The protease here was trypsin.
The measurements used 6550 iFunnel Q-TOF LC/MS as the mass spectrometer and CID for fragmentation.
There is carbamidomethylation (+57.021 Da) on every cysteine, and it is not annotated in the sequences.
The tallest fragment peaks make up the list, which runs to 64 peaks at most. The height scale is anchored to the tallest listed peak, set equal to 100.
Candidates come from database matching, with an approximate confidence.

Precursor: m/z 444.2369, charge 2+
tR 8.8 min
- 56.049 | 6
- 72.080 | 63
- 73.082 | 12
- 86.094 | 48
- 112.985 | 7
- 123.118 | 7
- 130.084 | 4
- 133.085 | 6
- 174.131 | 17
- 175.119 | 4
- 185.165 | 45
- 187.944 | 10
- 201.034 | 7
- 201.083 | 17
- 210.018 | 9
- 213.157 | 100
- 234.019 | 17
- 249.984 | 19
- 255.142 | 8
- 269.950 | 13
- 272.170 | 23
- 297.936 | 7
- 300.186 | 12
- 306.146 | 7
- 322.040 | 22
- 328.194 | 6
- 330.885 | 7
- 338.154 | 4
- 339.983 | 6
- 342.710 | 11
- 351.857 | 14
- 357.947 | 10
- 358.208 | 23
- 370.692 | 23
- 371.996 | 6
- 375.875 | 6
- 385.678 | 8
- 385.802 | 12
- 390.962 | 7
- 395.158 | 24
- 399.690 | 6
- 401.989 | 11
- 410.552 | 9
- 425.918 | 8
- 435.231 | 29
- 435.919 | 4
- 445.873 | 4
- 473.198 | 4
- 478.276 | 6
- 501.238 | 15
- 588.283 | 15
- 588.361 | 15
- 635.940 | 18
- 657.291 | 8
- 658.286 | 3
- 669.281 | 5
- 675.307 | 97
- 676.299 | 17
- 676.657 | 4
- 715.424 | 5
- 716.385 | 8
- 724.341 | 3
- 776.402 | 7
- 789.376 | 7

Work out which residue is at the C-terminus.
The residue is arginine (R).

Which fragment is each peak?
72.080 -> imm V, 86.094 -> imm L/I, 175.119 -> y1, 185.165 -> a2, 213.157 -> b2, 255.142 -> y2-NH3, 272.170 -> y2, 300.186 -> b3, 338.154 -> y6 2+, 435.231 -> precursor-H2O 2+, 501.238 -> y4, 588.283 -> y5, 657.291 -> y6-H2O, 658.286 -> y6-NH3, 675.307 -> y6

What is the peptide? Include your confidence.
VLSSDNPR
Posterior probability: 90%

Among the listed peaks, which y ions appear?
y1, y2, y4, y5 and y6.

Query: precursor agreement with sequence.
We calculate m/z 444.2327, so the error is +9.5 ppm.